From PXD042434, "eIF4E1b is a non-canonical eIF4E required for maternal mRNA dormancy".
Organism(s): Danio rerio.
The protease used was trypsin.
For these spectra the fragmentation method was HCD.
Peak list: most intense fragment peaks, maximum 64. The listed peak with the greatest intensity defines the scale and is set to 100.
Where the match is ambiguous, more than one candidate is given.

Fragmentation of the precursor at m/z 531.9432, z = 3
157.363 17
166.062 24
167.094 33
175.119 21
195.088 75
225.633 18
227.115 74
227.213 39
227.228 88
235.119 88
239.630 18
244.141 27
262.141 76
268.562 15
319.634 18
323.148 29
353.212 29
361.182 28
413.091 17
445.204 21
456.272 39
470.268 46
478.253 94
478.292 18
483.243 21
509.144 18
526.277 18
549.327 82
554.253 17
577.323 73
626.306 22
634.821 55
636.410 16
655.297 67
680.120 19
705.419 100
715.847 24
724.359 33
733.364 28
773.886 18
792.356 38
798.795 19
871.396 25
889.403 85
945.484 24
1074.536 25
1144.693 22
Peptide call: SRPHVKPHTYEDK - 99%
PTMs: none; Chemical formula: C70H108N22O21; Calculated mass: 1592.8059 Da; Precursor error: +1.1 ppm; Bond coverage: 9 of 12; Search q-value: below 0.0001; Protein: tRNA-dihydrouridine(47) synthase [NAD(P)(+)] (dus3l, A0A8M1PD87); Location: 77-89; Taxon: Danio rerio; Observed mass: 1592.808 Da; Order not fixed by the main ion series: S1-R2, P3-H4, Y10-E11
Fragment annotation: b2-NH3+ 227.12, internal PH 235.12, b4++ 239.63, b2+ 244.14, y2+ 262.14, y5-NH3++ 319.63, b6++ 353.21, y7++ 445.20, b8++ 470.27, b4+ 478.25, a5+ 549.33, y4+ 554.25, b5+ 577.32, y5+ 655.30, b6+ 705.42, b12-NH3++ 715.85, b12++ 724.36, y6+ 792.36, y7-H2O+ 871.40, y7+ 889.40